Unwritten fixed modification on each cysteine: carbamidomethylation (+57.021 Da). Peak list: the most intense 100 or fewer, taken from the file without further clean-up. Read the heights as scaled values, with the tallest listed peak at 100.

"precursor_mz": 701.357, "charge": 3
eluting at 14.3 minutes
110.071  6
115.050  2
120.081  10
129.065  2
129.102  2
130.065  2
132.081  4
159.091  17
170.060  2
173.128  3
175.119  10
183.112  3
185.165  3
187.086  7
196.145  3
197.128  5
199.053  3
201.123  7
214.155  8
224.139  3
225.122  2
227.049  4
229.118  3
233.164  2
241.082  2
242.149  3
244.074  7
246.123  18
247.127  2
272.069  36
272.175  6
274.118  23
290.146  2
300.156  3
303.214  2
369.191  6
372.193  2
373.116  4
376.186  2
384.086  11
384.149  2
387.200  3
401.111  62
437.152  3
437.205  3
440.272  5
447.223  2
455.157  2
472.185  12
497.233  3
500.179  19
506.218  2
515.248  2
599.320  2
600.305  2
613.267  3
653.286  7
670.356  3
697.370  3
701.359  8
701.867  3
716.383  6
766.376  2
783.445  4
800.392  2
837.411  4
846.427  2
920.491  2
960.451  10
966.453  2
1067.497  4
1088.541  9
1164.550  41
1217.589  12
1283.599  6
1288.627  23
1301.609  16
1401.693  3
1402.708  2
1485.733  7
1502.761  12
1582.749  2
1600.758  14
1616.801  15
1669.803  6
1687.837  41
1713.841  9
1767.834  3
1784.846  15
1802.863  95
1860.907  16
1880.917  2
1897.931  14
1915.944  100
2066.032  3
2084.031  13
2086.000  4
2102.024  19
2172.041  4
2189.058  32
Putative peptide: QLFLDAIHPTEAIFSEDR 0.99
Modifications: none
Elemental formula: C95H144N24O30
Calculated monoisotopic mass: 2101.0480 Da
Matched intensity: 22%
Neutral mass: 2101.049 Da
Stretches of unproven order: Q1-L2, A6-I7, S15-E16
What each peak is:
110.07: Imm-H
120.08: Imm-F
175.12: y1
214.16: a2
224.14: b2-18
225.12: b2-17
242.15: b2
290.15: y2
300.16: LDA internal
372.19: b3-17
376.19: FLD internal
447.22: FLDA internal
506.22: y4
599.32: b5-18
600.31: b5-17
653.29: y5
670.36: b6-18
701.36: p^3
716.38: b13-18^2
766.38: y6
783.45: b7-18
837.41: y7
920.49: b8-18
966.45: y8
1067.50: y9
1164.55: y10
1283.60: y11-18
1301.61: y11
1485.73: y13
1582.75: y14-18
1600.76: y14
1713.84: y15
1860.91: y16

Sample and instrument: Enzymatic digestion was performed using trypsin. Spectra were acquired on Orbitrap Fusion Lumos.